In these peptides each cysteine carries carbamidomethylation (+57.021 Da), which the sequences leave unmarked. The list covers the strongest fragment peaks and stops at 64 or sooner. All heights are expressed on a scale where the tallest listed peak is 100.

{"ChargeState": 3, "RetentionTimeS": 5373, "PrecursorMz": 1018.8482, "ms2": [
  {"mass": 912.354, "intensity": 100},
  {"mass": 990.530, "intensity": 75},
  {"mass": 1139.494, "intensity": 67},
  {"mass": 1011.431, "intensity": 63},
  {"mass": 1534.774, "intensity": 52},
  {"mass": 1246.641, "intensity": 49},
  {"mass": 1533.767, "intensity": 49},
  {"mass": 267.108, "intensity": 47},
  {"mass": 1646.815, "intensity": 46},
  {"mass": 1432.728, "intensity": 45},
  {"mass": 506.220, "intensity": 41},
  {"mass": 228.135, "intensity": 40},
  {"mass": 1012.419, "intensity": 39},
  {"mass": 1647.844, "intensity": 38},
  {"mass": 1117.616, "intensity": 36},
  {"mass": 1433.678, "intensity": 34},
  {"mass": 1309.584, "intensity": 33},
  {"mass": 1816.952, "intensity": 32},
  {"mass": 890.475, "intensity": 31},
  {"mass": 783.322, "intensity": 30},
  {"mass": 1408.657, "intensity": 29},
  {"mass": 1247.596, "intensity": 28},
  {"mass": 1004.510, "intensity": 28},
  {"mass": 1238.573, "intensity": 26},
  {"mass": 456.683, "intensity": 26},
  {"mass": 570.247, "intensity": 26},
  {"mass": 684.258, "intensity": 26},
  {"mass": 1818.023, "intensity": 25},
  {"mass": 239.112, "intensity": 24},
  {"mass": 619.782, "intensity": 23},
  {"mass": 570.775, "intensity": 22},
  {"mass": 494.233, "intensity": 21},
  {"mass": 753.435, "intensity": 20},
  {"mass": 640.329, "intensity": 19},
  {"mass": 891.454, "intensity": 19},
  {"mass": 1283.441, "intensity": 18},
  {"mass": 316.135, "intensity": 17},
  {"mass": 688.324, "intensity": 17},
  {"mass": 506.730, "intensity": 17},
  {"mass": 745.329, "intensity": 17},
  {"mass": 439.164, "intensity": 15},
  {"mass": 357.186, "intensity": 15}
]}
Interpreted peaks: y5+ 640.329 | y6+ +L 753.435 | y7+ +H 890.475 | y8+ +N 1004.510 | y9+ +I 1117.616 | y10+ +E 1246.641 | y11+ +W 1432.728 | y12+ +T 1533.767 | y15+ +AVL 1816.952 | b2+ +HE 267.108 | b7+ 684.258 | b8+ +V 783.322 | b9+ +E 912.354 | b9++ 456.683 | b10+ +V 1011.431 | b10++ 506.220 | b11+ +Q 1139.494 | b11++ 570.247 | b12+ +V 1238.573 | b12++ 619.782 | b13+ +A 1309.584 | b14+ +V 1408.657 | a2+ 239.112 | int. VQ 228.135 | int. EINH 494.233 | y12+ isotope 1534.774
Matches:
- HEGDTGSVEVQVAVLTWEINHLNEHIK	99%
Modifications: none
Mass error: +0.7 ppm
Backbone bonds with an ion: 17 of 26
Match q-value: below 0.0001
Taxon: Streptococcus pneumoniae
Observed mass: 3053.523 Da

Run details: Organism(s): Streptococcus pneumoniae TIGR4. Sample conditions: strain: TIGR4; material: purified 70S ribosome; genotype: wild type; extract: in-gel trypsin digest, three gel slices. Proteolysis: trypsin. Spectra from Q Exactive HF.